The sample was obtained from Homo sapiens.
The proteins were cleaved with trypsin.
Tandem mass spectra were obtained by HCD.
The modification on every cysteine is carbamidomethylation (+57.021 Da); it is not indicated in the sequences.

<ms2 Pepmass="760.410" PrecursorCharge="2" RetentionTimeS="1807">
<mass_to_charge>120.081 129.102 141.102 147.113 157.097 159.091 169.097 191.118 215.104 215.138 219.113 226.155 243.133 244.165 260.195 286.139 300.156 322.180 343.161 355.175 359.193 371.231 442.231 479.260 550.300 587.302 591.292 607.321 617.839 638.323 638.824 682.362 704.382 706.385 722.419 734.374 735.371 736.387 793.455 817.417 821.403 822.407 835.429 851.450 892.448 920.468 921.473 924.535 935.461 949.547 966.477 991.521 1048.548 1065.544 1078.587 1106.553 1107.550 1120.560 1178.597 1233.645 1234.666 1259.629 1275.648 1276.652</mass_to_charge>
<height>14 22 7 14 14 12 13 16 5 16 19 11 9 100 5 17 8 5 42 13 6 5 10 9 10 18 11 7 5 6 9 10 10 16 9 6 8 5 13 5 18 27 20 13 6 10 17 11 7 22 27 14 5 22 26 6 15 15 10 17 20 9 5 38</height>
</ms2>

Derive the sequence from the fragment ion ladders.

The 2+ precursor at m/z 760.410 corresponds to a neutral mass of 1518.805 Da.

The y series is read from the C-terminus and starts from water plus a proton (19.018):
y1 147.113: +128.095 = K
y2 244.165: +97.052 = P
y3 359.193: +115.028 = D
y? 722.419: +363.226 = a stretch of undetermined residues
y? 793.455: +71.036 = A
y? 949.547: +156.092 = a gap, perhaps R, or G + V
y? 1078.587: +129.040 = E
y? 1234.666: +156.079 = a gap, perhaps G + V
MH+ minus the last y ion: 285.15 = a gap, perhaps E + R, or V + W

Reading from the N-terminal end, the b series starts at a proton (1.007):
b? 157.097: +156.090 = a gap, perhaps R, or G + V
b? 286.139: +129.042 = E
b? 343.161: +57.022 = G
b? 442.231: +99.070 = V
b? 935.461: +493.230 = a stretch of undetermined residues
b? 1048.548: +113.087 = L/I
b? 1276.652: +228.104 = a gap, perhaps D + L/I, or E + V, or M + P, or N + N
From the last b ion to the whole peptide (MH+ - H2O): 225.15 = a gap, perhaps K + P

The complement of y 722.419 lies 137.06 from b 935.461: H
The complement of y 359.193 lies 113.08 from b 1048.548: L/I

Sequence with mass gaps: [gap 156.090]EGVE[gap 156.092]AHLLDPK. L = Leu or Ile.

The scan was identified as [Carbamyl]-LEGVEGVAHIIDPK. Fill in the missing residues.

156.090 Da is [Carbamyl]-L, whose residues add up to 156.090.
156.092 Da is GV, whose residues add up to 156.090.
The whole peptide comes to 1518.804 Da, against 1518.805 measured.

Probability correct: 99%
Ions assigned: 129.102 (a1), 147.113 (y1), 157.097 (b1), 226.155 (y2-H2O), 244.165 (y2), 286.139 (b2), 343.161 (b3), 359.193 (y3), 442.231 (b4), 479.260 (internal HIID), 617.839 (y12^2), 638.824 (b12^2), 682.362 (y13^2), 722.419 (y6), 793.455 (y7), 935.461 (b9), 949.547 (y9), 1048.548 (b10), 1078.587 (y10), 1234.666 (y12), 1276.652 (b12)